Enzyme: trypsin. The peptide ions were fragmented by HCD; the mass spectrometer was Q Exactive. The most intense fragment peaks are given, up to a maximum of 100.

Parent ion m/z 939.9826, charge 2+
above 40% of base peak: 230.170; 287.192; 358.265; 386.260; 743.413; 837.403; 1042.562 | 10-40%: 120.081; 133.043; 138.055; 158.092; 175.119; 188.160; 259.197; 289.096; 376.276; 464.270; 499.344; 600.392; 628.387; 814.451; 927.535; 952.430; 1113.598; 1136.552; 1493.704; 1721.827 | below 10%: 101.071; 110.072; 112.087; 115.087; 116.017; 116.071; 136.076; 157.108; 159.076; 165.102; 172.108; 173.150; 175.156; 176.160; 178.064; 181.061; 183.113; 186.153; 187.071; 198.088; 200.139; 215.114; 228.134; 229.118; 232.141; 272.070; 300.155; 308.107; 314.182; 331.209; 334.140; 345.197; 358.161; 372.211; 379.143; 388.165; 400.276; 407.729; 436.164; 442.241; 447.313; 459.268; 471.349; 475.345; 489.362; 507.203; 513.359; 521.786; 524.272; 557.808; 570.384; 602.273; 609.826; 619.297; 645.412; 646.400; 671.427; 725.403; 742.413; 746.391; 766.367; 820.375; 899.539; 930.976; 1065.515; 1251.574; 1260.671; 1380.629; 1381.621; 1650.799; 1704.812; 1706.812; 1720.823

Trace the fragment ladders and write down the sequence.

The neutral mass calculated from the precursor m/z 939.9826 and charge 2+ is 1877.951 Da.

y series, C-terminal end first, starting from the mass of water plus a proton (19.018):
y1 175.119: +156.101 = R
y2 232.141: +57.022 = G
y3 331.209: +99.068 = V
y4 459.268: +128.059 = Q
y5 619.297: +160.029 = C(+57.02)
y6 766.367: +147.070 = F
y7 837.403: +71.036 = A
y8 952.430: +115.027 = D
y9 1065.515: +113.085 = L/I
y10 1136.552: +71.037 = A
y11 1251.574: +115.022 = D
y12 1380.629: +129.055 = E
y13 1493.704: +113.075 = L/I
Step from the last y ion to MH+: 385.25 = possibly R, or G + V, after taking off the terminal +229.16 (order not shown)

b series from the N-terminal end, starting value H+ (1.007):
b1 287.192: +286.185 = G with the terminal +229.16
b2 386.260: +99.068 = V
b3 499.344: +113.084 = L/I
b4 628.387: +129.043 = E
b5 743.413: +115.026 = D
b6 814.451: +71.038 = A
b7 927.535: +113.084 = L/I
b8 1042.562: +115.027 = D
b9 1113.598: +71.036 = A
b10 1260.671: +147.073 = F

The spectrum is assigned to [TMT6plex]-GVLEDALDAFC[Carbamidomethyl]QVGR, calculated mass 1877.951 Da. The ladders do not distinguish L from I.

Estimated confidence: 99%
Interpreted peaks: 837.40 y7; 287.19 b1; 743.41 b5; 230.17 intact tag; 386.26 b2; 358.27 a2; 1042.56 b8; 1136.55 y10; 628.39 b4; 499.34 b3; 814.45 b6; 120.08 immonium F; 175.12 y1; 289.10 int. C[Carbamidomethyl]Q; 259.20 a1; 1113.60 b9; 158.09 y1-NH3; 600.39 a4; 927.54 b7; 952.43 y8; 1493.70 y13; 133.04 immonium C(cam); 471.35 a3; 619.30 y5; 331.21 y3; 232.14 y2; 1251.57 y11; 388.17 int. C[Carbamidomethyl]QV; 1381.62 y12 iso1; 1260.67 b10; 766.37 y6; 1380.63 y12; 308.11 int. FC[Carbamidomethyl]; 459.27 y4; 112.09 immonium R-NH3; 300.16 int. DAL; 229.12 int. LD; 436.16 int. FC[Carbamidomethyl]Q; 379.14 int. AFC[Carbamidomethyl]; 101.07 immonium Q; 215.11 y2-NH3; 1065.52 y9; 602.27 y5-NH3; 187.07 int. DA; 930.98 precursor-H2O^2; 157.11 y1-H2O; 899.54 a7; 442.24 y4-NH3; 358.16 int. LED; 228.13 int. QV; 200.14 int. QV-CO; 507.20 int. AFC[Carbamidomethyl]Q; 820.38 y7-NH3; 159.08 int. DA-CO; 314.18 y3-NH3; 334.14 int. DAF; 725.40 b5-H2O